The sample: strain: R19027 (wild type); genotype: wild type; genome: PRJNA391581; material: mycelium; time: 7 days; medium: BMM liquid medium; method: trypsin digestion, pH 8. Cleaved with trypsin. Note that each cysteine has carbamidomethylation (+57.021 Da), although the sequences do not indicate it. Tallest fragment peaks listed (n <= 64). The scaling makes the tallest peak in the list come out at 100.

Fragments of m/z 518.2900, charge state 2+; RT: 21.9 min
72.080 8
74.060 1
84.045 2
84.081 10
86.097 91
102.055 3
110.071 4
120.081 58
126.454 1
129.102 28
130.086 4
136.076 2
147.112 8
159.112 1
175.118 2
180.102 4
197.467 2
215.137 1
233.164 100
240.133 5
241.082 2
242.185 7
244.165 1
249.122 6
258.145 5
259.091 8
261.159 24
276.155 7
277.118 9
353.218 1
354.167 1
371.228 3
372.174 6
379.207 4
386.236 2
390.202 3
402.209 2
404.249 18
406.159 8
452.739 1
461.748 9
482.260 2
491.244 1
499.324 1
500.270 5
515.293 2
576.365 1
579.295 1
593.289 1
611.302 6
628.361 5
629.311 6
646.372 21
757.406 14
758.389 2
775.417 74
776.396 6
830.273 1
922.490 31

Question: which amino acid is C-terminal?
That is lysine (K).

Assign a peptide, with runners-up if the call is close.
1) LFEEIKEK, 99%

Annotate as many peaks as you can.
147.112 = y1, 276.155 = y2, 404.249 = y3, 646.372 = y5, 775.417 = y6, 922.490 = y7, 461.748 = y7^2, 261.159 = b2, 390.202 = b3, 129.102 = y1-H2O, 130.086 = y1-NH3, 258.145 = y2-H2O, 386.236 = y3-H2O, 499.324 = y4-H2O, 628.361 = y5-H2O, 757.406 = y6-H2O, 758.389 = y6-NH3, 379.207 = y6-H2O^2, 452.739 = y7-H2O^2, 233.164 = a2, 241.082 = int(EE-H2O), 242.185 = int(IK), 249.122 = int(FE-CO), 259.091 = int(EE), 277.118 = int(FE), 353.218 = int(EIK-H2O), 354.167 = int(EEI-H2O), 371.228 = int(EIK), 372.174 = int(EEI), 406.159 = int(FEE), 500.270 = int(EEIK), 84.045 = immonium E-H2O, 84.081 = immonium K-NH3, 86.097 = immonium L/I, 102.055 = immonium E, 120.081 = immonium F

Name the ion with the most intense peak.
The ion a2 accounts for m/z 233.164: the first 2 residues (LF), charge 1+, minus CO.

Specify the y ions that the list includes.
y1, y2, y3, y5, y6 and y7.